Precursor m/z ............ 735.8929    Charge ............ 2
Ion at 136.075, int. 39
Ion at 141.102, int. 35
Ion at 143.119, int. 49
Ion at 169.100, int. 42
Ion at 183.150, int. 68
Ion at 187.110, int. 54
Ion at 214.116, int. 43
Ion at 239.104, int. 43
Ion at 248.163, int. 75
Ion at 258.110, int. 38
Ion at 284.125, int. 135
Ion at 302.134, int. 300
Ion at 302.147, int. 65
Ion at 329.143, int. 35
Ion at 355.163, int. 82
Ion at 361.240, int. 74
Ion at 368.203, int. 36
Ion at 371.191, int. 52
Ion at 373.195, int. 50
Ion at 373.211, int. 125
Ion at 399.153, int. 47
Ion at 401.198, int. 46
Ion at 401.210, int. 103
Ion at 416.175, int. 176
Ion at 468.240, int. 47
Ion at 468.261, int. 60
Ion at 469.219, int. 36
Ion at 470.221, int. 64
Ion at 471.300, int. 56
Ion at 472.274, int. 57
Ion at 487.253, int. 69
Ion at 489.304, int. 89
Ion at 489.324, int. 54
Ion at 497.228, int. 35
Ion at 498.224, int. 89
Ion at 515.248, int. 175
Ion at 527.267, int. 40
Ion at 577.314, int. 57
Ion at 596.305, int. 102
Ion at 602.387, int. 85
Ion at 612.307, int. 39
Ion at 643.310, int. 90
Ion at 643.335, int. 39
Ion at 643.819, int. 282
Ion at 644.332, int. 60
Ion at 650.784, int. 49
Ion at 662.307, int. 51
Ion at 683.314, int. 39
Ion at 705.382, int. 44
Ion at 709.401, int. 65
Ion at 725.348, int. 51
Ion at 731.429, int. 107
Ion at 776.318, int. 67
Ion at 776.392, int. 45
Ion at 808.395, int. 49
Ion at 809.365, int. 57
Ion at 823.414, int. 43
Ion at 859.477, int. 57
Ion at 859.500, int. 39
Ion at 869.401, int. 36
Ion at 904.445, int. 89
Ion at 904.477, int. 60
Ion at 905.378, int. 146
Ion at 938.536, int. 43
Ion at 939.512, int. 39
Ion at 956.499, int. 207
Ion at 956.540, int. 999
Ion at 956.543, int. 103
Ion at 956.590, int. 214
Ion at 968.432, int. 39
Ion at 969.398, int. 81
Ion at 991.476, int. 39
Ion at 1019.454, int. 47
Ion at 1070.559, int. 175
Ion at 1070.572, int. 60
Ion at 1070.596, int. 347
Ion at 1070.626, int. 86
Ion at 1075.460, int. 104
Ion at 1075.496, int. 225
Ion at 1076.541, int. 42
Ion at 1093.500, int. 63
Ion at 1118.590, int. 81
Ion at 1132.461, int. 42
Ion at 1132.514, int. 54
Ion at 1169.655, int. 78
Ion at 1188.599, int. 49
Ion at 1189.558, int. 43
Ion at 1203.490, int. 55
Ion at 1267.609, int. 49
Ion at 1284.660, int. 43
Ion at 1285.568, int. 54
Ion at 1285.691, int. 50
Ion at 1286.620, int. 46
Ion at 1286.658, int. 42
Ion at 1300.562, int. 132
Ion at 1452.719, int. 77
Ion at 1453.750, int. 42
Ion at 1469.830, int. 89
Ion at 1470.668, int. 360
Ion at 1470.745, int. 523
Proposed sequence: VSDVNPQEIQLTK
Probability: 0.99
Chemical formula: C63H107N17O23
Calculated monoisotopic mass: 1469.7726 Da
Mass error: -0.9 ppm
Intensity explained: 40%
Bonds covered: 10 of 12
Observed mass: 1469.771 Da
Order not shown by the fragments: V1-S2, T12-K13
Peak labels:
* 169.10 = b2-H2O
* 187.11 = b2
* 248.16 = y2
* 284.13 = b3-H2O
* 302.13 = b3
* 355.16 = int(PQE)
* 361.24 = y3
* 371.19 = int(QEI)
* 373.21 = a4
* 401.20 = b4
* 416.18 = int(SDVN)
* 471.30 = y4-H2O
* 472.27 = y4-NH3
* 487.25 = a5
* 489.30 = y4
* 497.23 = b5-H2O
* 498.22 = b5-NH3
* 515.25 = b5
* 596.31 = int(PQEIQ)
* 602.39 = y5
* 612.31 = b6
* 731.43 = y6
* 859.48 = y7
* 869.40 = b8
* 938.54 = y8-H2O
* 939.51 = y8-NH3
* 956.54 = y8
* 1070.60 = y9
* 1093.50 = b10-NH3
* 1169.66 = y10
* 1284.66 = y11

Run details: The analysed material came from Strongyloides stercoralis. Conditions of this sample: material: infective third-stage larvae (iL3); time: 3 days agar plate culture; extract: RapiGest SF in TEAB lysate, tryptic digest. Proteins were proteolysed with trypsin. Instrument of acquisition: TripleTOF 5600.